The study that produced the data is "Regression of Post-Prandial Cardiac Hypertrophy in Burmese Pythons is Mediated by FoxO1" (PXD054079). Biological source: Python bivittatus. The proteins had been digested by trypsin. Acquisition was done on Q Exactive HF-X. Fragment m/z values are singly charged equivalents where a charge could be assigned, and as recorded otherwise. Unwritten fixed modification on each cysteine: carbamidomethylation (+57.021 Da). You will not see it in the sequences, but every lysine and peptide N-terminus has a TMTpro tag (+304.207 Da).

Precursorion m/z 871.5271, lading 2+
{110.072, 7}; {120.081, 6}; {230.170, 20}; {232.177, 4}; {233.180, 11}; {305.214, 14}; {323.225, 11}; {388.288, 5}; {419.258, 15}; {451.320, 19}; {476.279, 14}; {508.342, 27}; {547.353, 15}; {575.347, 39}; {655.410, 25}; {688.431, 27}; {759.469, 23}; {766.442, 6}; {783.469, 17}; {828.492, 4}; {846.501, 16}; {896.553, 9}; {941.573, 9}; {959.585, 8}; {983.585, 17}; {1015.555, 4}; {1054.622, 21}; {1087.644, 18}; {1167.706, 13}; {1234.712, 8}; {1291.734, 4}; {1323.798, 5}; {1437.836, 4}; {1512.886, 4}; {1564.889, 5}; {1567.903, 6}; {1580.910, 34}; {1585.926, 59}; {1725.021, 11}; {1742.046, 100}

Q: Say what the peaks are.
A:
- 451.320: y1 +K
- 508.342: y2 +G
- 655.410: y3 +F
- 783.469: y4 +Q
- 896.553: y5 +L
- 983.585: y6 +S
- 1054.622: y7 +A
- 1167.706: y8 +I
- 1323.798: y10 +GV
- 419.258: b1 +N
- 476.279: b2 +G
- 575.347: b3 +V
- 688.431: b4 +I
- 759.469: b5 +A
- 846.501: b6 +S
- 959.585: b7 +L
- 1087.644: b8 +Q
- 1234.712: b9 +F
- 1291.734: b10 +G
- 766.442: y4-NH3
- 828.492: b6-H2O
- 941.573: b7-H2O
- 547.353: a3
- 1742.046: prec
- 120.081: imm(F)
- 305.214: intact tag

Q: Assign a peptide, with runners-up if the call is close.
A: NGVIASLQFGK
How sure: firm
Could also be: -